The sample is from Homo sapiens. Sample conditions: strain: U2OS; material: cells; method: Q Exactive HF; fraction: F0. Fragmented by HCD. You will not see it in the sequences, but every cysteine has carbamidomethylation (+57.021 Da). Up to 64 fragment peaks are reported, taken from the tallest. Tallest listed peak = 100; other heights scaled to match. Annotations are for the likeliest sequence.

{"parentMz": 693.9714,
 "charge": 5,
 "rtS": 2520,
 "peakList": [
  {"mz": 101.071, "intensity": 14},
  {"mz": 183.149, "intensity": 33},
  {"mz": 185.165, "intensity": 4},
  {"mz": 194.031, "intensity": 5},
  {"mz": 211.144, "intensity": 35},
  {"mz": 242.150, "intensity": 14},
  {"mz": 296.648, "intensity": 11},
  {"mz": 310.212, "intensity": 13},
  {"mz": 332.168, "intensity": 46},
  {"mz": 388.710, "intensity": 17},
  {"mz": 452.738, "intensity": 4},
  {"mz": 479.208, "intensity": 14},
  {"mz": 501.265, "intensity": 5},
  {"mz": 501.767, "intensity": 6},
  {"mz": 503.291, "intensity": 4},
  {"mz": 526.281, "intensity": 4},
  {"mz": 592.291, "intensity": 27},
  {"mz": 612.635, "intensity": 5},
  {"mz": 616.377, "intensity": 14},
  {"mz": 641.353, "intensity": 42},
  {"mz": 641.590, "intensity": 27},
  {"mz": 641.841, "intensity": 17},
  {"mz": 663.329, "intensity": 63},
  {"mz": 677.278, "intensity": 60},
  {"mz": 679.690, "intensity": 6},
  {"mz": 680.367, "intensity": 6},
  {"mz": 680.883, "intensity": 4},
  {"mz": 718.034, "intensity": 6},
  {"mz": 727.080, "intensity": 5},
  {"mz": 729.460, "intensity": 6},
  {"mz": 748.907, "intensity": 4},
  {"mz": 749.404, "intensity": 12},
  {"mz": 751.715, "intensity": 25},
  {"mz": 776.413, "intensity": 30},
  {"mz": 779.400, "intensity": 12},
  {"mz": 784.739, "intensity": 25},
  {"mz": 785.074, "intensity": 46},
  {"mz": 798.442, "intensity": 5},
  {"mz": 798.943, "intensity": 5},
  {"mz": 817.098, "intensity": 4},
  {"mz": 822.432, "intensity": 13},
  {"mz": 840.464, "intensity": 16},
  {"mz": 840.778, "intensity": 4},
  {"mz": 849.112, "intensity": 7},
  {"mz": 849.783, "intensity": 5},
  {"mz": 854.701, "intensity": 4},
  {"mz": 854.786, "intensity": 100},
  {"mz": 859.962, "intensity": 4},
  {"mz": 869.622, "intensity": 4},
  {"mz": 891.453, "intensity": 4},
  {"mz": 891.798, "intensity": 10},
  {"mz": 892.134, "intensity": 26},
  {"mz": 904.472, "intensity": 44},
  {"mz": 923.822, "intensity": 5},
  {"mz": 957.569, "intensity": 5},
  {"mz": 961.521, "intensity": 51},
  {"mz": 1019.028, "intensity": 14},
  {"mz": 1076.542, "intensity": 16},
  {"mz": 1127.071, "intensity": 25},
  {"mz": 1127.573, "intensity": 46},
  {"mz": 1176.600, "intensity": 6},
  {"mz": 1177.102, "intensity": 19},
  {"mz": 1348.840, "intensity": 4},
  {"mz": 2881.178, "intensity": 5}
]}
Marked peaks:
y(4)	503.291
y(5) +L	616.377
y(6) +I	729.460
y(8) +EV	957.569
y(12)++	748.907
y(13)++ +V	798.442
y(16)++ +PTQ	961.521
y(16)+++	641.353
y(17)++ +D	1019.028
y(17)+++	679.690
y(18)++ +D	1076.542
y(18)+++	718.034
y(19)++ +T	1127.071
y(19)+++	751.715
y(20)++ +V	1176.600
y(20)+++	784.739
y(21)+++ +L	822.432
y(22)+++ +P	854.786
b(3) +HPP	332.168
b(4) +M(+15.99)	479.208
b(5) +I	592.291
b(5)++	296.648
b(6) +A	663.329
b(7) +L	776.413
b(7)++	388.710
b(8) +Q	904.472
b(8)++	452.738
b(9)++ +P	501.265
int. PL-CO	183.149
int. PL	211.144
int. LQ	242.150
int. PLV	310.212
Q immonium	101.071
y(20)+++ 13C	785.074
y(13)++ 13C	798.943
y(19)++ 13C	1127.573
Best match: HPPM(+15.99)IALQPLVTDDPTQVHHHQEVILVQTR
Probability correct: 99%
Could also be: none
Mods: oxidation on M4; Matched intensity: 74%; Protein match: Transcriptional repressor protein YY1 (YY1, P25490); Location: 80-109; Taxon: Homo sapiens; Order not shown by the fragments: H1-P3, P15-Q17, H19-Q22, E23-V24, V27-R30